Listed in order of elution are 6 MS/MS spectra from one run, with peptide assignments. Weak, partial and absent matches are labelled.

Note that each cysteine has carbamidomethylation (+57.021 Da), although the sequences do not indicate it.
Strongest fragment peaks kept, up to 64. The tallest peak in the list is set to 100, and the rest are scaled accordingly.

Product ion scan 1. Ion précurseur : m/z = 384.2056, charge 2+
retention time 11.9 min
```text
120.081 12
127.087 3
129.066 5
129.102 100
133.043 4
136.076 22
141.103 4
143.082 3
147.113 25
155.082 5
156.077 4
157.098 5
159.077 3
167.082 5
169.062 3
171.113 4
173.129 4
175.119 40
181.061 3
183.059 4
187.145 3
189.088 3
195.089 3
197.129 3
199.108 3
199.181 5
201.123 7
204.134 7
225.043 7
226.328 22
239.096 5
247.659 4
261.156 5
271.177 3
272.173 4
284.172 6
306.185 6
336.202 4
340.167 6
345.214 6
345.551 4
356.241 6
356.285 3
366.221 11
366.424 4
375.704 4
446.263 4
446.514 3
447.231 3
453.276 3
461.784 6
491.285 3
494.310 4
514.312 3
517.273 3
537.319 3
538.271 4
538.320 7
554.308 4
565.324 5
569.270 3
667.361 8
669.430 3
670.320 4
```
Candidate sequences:
- EGSPLHK | outside chance, 35%
Labelled peaks:
```text
120.081 12 <n/a>
127.087 3 <n/a>
129.066 5 <n/a>
129.102 100 <y1-H2O>
133.043 4 <n/a>
136.076 22 <n/a>
141.103 4 <n/a>
143.082 3 <n/a>
147.113 25 <y1>
155.082 5 <n/a>
156.077 4 <n/a>
157.098 5 <n/a>
159.077 3 <a2>
167.082 5 <n/a>
169.062 3 <b2-H2O>
171.113 4 <n/a>
173.129 4 <n/a>
175.119 40 <n/a>
181.061 3 <n/a>
183.059 4 <n/a>
187.145 3 <n/a>
189.088 3 <n/a>
195.089 3 <n/a>
197.129 3 <n/a>
199.108 3 <n/a>
199.181 5 <n/a>
201.123 7 <n/a>
204.134 7 <n/a>
225.043 7 <n/a>
226.328 22 <n/a>
239.096 5 <n/a>
247.659 4 <y4^2>
261.156 5 <n/a>
271.177 3 <n/a>
272.173 4 <n/a>
284.172 6 <y2>
306.185 6 <n/a>
336.202 4 <n/a>
340.167 6 <n/a>
345.214 6 <n/a>
345.551 4 <n/a>
356.241 6 <n/a>
356.285 3 <n/a>
366.221 11 <n/a>
366.424 4 <n/a>
375.704 4 <n/a>
446.263 4 <n/a>
446.514 3 <n/a>
447.231 3 <n/a>
453.276 3 <n/a>
461.784 6 <n/a>
491.285 3 <n/a>
494.310 4 <y4>
514.312 3 <n/a>
517.273 3 <n/a>
537.319 3 <n/a>
538.271 4 <n/a>
538.320 7 <n/a>
554.308 4 <n/a>
565.324 5 <n/a>
569.270 3 <n/a>
667.361 8 <n/a>
669.430 3 <n/a>
670.320 4 <n/a>
```

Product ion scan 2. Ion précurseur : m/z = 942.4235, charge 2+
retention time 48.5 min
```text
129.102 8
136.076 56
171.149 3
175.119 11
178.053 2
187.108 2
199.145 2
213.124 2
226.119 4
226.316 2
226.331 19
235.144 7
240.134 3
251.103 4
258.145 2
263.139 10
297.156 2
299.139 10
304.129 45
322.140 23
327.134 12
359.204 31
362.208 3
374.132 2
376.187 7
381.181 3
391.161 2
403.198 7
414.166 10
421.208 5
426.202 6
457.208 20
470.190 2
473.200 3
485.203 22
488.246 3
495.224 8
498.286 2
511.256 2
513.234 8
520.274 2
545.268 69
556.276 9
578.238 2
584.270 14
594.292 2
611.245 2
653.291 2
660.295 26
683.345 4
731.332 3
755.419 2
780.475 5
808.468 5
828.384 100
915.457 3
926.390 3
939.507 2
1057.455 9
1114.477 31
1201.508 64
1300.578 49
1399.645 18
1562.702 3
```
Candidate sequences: no confident match

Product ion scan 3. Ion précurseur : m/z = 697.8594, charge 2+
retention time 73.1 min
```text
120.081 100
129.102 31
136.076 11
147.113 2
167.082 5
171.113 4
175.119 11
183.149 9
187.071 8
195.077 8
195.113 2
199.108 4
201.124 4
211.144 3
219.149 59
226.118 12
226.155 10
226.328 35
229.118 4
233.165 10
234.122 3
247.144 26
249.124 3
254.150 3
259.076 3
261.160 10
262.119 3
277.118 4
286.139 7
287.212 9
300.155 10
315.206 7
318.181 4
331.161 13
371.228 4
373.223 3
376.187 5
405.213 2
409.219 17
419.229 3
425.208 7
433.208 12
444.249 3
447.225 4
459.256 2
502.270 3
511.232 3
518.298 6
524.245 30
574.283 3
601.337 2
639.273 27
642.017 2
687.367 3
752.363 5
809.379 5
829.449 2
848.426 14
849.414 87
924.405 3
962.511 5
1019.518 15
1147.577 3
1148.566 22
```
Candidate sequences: not identified

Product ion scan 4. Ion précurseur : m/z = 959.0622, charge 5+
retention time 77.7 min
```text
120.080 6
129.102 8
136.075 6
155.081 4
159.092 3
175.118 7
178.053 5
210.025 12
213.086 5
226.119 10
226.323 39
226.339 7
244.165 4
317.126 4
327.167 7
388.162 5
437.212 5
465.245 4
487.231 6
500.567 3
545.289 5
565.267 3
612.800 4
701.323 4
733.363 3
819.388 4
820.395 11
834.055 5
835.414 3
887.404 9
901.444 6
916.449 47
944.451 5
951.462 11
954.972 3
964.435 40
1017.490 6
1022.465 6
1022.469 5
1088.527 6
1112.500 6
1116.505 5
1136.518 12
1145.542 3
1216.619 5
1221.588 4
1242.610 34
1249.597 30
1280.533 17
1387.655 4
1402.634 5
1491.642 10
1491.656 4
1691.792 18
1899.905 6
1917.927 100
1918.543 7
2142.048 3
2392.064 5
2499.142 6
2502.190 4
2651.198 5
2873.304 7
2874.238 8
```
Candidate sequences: no confident match

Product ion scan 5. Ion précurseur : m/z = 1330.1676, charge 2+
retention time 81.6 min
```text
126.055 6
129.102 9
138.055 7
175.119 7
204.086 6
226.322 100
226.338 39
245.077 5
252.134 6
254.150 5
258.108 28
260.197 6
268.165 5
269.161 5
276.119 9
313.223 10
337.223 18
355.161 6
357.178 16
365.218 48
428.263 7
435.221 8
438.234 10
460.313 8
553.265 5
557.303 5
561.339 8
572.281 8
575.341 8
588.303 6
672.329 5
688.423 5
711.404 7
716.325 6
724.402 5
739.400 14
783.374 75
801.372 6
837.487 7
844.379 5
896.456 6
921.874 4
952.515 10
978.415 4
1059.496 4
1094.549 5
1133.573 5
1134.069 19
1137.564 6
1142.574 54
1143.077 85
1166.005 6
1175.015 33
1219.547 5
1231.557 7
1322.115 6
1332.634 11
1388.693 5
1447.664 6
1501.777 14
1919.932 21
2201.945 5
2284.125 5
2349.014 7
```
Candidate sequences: unknown
Several fragments fit a peptide of similar m/z: KAIPAGCGDEEEEEEESILDTVLK [z=2] - y2 260.20, b3 313.22, y4 460.31, y5 575.34, y6 688.42, b20 2201.95, y21 2349.01

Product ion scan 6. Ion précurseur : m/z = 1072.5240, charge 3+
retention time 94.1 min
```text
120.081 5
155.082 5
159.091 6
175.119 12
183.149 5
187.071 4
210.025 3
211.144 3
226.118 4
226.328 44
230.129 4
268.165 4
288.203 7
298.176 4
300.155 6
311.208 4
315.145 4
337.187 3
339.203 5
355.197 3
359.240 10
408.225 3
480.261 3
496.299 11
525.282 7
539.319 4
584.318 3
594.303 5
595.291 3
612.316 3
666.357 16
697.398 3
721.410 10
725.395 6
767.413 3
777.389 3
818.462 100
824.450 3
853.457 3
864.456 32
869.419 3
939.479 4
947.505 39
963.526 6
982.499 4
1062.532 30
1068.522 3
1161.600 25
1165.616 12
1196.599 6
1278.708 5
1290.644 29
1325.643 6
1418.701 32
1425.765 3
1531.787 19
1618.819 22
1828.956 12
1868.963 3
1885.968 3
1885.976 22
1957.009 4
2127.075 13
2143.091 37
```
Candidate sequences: no peptide assigned

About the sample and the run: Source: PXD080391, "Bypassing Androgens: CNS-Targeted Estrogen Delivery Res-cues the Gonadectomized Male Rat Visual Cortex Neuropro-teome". Sample organism: Rattus norvegicus. Sample details: strain: Brown Norway; material: visual cortex. Protein cleavage by trypsin. Instrument: Orbitrap Exploris 480.